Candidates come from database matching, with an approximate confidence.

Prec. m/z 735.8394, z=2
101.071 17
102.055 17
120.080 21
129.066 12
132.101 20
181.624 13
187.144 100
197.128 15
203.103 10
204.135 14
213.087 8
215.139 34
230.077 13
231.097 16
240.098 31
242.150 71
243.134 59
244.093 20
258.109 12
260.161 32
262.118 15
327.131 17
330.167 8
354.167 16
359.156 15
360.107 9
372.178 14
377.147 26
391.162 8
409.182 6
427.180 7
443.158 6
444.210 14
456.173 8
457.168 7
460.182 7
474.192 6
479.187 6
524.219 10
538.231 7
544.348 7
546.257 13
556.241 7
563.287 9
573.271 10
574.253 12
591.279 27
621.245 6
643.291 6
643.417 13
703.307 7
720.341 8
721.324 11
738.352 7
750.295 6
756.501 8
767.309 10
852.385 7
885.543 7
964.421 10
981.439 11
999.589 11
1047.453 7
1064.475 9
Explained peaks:
y1 +L	132.101
y2 +Q	260.161
b2 +TI	215.139
b3 +D	330.167
b4 +N	444.210
b5 +F	591.279
b6 +F	738.352
b7 +N	852.385
b8 +E	981.439
y2-H2O	242.150
y2-NH3	243.134
y3-NH3	372.178
b2-H2O	197.128
b4-NH3	427.180
b5-H2O	573.271
b5-NH3	574.253
b6-H2O	720.341
b6-NH3	721.324
b9-H2O	1064.475
a2	187.144
a5	563.287
int. ET-CO	203.103
int. ET-H2O	213.087
int. DN	230.077
int. ET	231.097
int. EQ-H2O	240.098
int. NE	244.093
int. EQ	258.109
int. NF	262.118
int. TEQ	359.156
int. DNF	377.147
int. FNE	391.162
int. DNFF	524.219
int. FFNE	538.231
Imm-Q	101.071
Imm-E	102.055
Imm-F	120.080
Proposed peptides: {"TIDNFFNETEQL": "high, 99%"}
PTMs: none | Theoretical neutral mass: 1469.6674 Da | Bond coverage: 9 of 11 | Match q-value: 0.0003 | Measured neutral mass: 1469.664 Da | Peptide ends: one end was not made by the enzyme | Order not shown by the fragments: T1-I2, T9-E10

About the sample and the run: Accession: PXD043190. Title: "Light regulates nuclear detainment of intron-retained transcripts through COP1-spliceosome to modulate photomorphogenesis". Taxonomy: Arabidopsis thaliana. Sample details: genotype: DCS2 overexpression (YFP tag); treatment: immunoprecipitation bait DCS2 (YFP tag). The proteins had been digested by trypsin. Which instrument and fragmentation? Orbitrap Fusion and HCD.